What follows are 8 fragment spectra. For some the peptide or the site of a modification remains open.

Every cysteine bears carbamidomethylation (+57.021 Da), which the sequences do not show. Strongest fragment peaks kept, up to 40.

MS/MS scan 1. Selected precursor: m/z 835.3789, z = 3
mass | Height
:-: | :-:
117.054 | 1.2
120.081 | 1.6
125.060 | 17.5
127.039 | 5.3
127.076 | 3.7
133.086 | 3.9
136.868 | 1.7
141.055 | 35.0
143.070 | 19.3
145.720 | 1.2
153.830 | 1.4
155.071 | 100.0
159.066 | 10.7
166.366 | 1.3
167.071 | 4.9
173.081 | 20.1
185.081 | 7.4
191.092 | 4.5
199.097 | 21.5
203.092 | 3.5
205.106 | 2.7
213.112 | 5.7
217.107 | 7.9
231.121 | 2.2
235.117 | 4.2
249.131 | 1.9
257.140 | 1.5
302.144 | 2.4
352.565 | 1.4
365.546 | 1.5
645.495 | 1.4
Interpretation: no confident match

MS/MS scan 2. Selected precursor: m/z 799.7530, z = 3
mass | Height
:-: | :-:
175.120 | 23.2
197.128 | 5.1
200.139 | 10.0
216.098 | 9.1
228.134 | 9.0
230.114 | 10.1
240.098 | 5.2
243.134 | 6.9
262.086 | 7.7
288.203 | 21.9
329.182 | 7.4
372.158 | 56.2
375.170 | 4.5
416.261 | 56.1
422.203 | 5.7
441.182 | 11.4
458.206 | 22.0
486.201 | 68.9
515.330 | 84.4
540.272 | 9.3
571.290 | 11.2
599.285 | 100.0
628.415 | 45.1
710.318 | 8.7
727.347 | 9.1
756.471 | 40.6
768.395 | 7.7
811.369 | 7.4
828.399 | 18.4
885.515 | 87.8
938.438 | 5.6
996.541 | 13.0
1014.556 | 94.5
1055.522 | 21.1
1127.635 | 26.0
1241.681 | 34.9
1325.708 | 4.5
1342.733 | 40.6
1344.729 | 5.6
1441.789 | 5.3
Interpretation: (-17.03)-QLM(+15.99)NLQTQVTNLEEQIVQLR
Probability correct: 99%
Ions assigned:
| m/z | ion |
|---|---|
| 175.12 | y1 |
| 197.13 | a2 |
| 200.14 | int NL-CO |
| 216.10 | int TN |
| 228.13 | int NL |
| 230.11 | int QT |
| 243.13 | int LE |
| 262.09 | int M(+15.99)N |
| 288.20 | y2 |
| 329.18 | int TQV |
| 372.16 | b3 |
| 375.17 | int LM(+15.99)N |
| 416.26 | y3 |
| 422.20 | b4-CH4SO |
| 458.21 | a4 |
| 486.20 | b4 |
| 515.33 | y4 |
| 571.29 | a5 |
| 599.29 | b5 |
| 628.42 | y5 |
| 710.32 | b6-NH3 |
| 727.35 | b6 |
| 756.47 | y6 |
| 811.37 | b7-NH3 |
| 828.40 | b7 |
| 885.52 | y7 |
| 938.44 | b8-H2O |
| 996.54 | y8-H2O |
| 1014.56 | y8 |
| 1055.52 | b9 |
| 1127.64 | y9 |
| 1241.68 | y10 |
| 1325.71 | y11-NH3 |
| 1342.73 | y11 |
| 1441.79 | y12 |

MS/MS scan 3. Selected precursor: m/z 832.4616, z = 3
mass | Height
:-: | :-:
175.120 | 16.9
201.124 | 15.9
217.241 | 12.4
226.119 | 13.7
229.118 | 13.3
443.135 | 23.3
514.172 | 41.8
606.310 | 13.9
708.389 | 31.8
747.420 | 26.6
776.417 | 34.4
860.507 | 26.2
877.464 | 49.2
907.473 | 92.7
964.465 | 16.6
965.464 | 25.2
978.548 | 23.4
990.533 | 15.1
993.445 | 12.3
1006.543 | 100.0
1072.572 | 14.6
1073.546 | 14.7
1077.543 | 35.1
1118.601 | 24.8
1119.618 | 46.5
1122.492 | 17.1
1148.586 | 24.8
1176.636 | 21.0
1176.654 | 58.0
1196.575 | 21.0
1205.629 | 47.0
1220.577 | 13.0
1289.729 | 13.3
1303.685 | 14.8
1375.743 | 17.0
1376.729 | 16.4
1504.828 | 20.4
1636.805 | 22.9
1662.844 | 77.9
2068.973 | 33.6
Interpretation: no reliable match

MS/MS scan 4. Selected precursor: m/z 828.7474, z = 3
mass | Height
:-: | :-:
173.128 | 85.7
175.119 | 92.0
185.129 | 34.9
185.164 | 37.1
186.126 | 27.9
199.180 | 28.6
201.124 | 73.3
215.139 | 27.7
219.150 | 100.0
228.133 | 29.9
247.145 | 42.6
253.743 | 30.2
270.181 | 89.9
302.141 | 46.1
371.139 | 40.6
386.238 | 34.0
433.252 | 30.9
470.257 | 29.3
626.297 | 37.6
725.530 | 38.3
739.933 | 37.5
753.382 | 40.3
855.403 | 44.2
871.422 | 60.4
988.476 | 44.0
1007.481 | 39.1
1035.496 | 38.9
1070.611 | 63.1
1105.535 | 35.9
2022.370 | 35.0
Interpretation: unidentified

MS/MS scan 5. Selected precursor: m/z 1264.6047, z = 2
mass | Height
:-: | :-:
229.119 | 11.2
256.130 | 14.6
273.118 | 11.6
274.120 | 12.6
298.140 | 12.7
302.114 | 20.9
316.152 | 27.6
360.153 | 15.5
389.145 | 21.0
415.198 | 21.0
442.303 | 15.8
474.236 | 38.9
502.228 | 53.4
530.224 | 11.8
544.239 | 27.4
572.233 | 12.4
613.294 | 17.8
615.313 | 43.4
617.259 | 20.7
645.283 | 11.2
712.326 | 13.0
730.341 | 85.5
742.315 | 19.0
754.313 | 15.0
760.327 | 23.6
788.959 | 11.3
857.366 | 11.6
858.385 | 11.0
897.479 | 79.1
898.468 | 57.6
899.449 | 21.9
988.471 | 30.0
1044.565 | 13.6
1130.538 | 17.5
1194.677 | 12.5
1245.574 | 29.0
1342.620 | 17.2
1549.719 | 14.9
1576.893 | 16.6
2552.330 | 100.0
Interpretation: not identified

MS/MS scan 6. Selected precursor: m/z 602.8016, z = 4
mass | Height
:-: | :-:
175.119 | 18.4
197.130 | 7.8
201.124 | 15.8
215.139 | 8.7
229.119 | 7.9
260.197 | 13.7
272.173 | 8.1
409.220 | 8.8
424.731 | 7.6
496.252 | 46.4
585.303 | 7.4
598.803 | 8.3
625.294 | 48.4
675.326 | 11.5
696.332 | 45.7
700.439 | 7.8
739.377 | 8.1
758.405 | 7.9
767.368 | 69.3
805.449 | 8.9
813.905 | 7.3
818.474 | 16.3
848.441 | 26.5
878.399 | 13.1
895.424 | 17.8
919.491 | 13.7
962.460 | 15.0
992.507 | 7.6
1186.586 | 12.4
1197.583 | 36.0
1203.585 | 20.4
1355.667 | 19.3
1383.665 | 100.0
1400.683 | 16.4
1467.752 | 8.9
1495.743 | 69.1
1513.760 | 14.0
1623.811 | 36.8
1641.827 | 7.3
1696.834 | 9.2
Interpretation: QHSHGEVSRPVWLQAAESAYR
Probability correct: 90%
Ions assigned:
| m/z | ion |
|---|---|
| 175.12 | y1 |
| 197.13 | int PV |
| 201.12 | int EV-CO |
| 229.12 | int EV |
| 409.22 | y3 |
| 496.25 | y4 |
| 598.80 | b11-H2O++ |
| 625.29 | y5 |
| 696.33 | y6 |
| 767.37 | y7 |
| 878.40 | y8-NH3 |
| 895.42 | y8 |
| 1197.58 | b11-NH3 |
| 1383.67 | b12-NH3 |
| 1400.68 | b12 |
| 1513.76 | b13 |
| 1623.81 | b14-H2O |
| 1641.83 | b14 |

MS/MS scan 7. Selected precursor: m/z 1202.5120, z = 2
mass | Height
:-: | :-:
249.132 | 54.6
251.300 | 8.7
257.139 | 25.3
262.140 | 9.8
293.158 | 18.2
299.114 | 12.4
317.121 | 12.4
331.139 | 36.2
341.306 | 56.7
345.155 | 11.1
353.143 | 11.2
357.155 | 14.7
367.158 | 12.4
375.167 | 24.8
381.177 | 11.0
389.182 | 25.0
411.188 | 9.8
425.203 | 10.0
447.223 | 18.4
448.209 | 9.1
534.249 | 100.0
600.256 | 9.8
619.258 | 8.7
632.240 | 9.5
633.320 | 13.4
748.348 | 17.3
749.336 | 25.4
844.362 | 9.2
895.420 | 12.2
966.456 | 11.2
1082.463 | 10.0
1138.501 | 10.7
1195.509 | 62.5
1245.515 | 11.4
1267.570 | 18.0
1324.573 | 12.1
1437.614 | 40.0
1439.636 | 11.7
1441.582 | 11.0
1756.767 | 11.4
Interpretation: no confident match

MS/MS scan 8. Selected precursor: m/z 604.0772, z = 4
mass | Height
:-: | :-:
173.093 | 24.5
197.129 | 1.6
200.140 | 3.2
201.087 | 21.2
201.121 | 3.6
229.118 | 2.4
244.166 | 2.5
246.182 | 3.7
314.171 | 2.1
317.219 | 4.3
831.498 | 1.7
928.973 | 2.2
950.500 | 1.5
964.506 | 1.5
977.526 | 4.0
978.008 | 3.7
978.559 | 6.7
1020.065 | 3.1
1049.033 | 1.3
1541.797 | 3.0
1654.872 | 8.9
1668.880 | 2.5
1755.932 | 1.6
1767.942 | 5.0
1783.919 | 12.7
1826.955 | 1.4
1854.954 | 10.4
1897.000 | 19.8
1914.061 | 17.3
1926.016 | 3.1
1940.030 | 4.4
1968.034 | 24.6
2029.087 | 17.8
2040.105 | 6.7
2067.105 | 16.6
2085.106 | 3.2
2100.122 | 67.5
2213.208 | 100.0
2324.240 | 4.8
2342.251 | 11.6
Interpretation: AEIADLNRMISRLQNEIEAVK
Probability correct: 90%
Ions assigned:
| m/z | ion |
|---|---|
| 173.09 | a2 |
| 201.09 | b2 |
| 229.12 | int DL |
| 246.18 | y2 |
| 314.17 | b3 |
| 317.22 | y3 |
| 1049.03 | b18++ |
| 1826.96 | a16 |
| 1854.95 | b16 |
| 1914.06 | y16 |
| 1940.03 | a17 |
| 1968.03 | b17 |
| 2029.09 | y17 |
| 2100.12 | y18 |
| 2213.21 | y19 |
| 2324.24 | y20-H2O |
| 2342.25 | y20 |

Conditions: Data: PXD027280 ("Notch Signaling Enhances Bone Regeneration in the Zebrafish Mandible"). The biological source of the sample is Danio rerio. Proteins were subjected to digestion with trypsin. Which instrument? Q Exactive HF. Fragment m/z values are singly charged equivalents where a charge could be assigned, and as recorded otherwise.